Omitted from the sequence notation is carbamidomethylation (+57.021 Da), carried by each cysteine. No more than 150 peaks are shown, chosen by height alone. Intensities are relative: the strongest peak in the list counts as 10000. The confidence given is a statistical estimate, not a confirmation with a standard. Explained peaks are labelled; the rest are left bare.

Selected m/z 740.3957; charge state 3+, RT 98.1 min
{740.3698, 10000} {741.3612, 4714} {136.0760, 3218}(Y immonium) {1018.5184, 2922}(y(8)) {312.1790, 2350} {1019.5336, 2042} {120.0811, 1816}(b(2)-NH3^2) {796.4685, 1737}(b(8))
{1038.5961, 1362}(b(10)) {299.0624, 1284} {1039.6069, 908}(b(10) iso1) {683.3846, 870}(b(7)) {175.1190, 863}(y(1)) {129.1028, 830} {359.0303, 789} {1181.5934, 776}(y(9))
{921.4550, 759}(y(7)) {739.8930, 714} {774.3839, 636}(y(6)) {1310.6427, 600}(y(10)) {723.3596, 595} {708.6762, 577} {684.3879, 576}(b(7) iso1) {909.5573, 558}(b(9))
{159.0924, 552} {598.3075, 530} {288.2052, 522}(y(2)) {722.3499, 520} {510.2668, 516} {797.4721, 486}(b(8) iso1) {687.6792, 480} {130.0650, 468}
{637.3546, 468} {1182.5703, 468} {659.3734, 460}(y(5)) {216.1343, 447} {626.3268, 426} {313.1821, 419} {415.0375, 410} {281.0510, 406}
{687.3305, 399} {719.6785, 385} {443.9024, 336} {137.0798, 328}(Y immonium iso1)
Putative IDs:
1. VRAPTTGIIEYPFDLEEIR | 99%
Modified residues: none
Monoisotopic mass: 2218.1634 Da
Mass error: +0.8 ppm
Share of listed intensity explained: 38%
Measured neutral mass: 2218.165 Da
Order taken from the database: V1-G7, L15-E17

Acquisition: The proteins were cleaved with trypsin. The peptides were measured on Q Exactive HF.